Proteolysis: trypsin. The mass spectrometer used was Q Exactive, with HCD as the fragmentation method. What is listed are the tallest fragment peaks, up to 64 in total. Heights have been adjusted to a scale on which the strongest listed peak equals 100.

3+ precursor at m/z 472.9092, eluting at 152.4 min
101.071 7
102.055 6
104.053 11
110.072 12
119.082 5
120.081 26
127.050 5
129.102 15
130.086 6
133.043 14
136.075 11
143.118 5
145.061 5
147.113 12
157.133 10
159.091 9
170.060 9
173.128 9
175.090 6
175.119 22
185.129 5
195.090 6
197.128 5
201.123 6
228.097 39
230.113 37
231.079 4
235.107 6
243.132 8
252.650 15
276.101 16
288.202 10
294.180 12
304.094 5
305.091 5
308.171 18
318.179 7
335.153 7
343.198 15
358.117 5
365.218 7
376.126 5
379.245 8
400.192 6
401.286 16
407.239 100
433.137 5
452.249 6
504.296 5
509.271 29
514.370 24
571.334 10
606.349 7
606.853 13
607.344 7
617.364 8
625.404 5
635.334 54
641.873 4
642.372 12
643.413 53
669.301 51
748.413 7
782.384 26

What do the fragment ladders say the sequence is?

The neutral mass of the precursor (m/z 472.9092, 3+) is 1415.706 Da.

y series (read from the C-terminus; start 19.018, water plus a proton):
y1 147.113: +128.095 = K
y2 294.180: +147.067 = F
y3 365.218: +71.038 = A
y4 452.249: +87.031 = S
y5 509.271: +57.022 = G
y6 669.301: +160.030 = C(+57.02)
y7 782.384: +113.083 = L/I
MH+ minus the last y ion: 634.33 = unidentified residues

The b series is read from the N-terminus and starts from a proton (1.007):
b? 308.171: +307.164 = unidentified residues
b? 407.239: +99.068 = V
b? 504.296: +97.057 = P
b? 635.334: +131.038 = M
b? 748.413: +113.079 = L/I

What the steps support is [gap 307.164]VPMLC[Carbamidomethyl]GSAFK; they leave the rest open. L = Leu or Ile.

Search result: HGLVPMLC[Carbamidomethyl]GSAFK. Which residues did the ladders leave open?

- HGL: calculated 307.164, observed 307.164
Calculated mass 1415.705 Da; observed 1415.706 Da.

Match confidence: confident
Peak labels: 104.053 imm(M) | 110.072 imm(H) | 120.081 imm(F) | 127.050 int GS-18 | 129.102 y1-18 | 130.086 y1-17 | 133.043 imm(C(cam)) | 145.061 int GS | 147.113 y1 | 197.128 int VP | 252.650 b5(2+) | 294.180 y2 | 305.091 int C[Carbamidomethyl]GS | 308.171 b3 | 335.153 y6(2+) | 365.218 y3 | 376.126 int C[Carbamidomethyl]GSA | 379.245 a4 | 407.239 b4 | 452.249 y4 | 504.296 b5 | 509.271 y5 | 635.334 b6 | 669.301 y6 | 748.413 b7 | 782.384 y7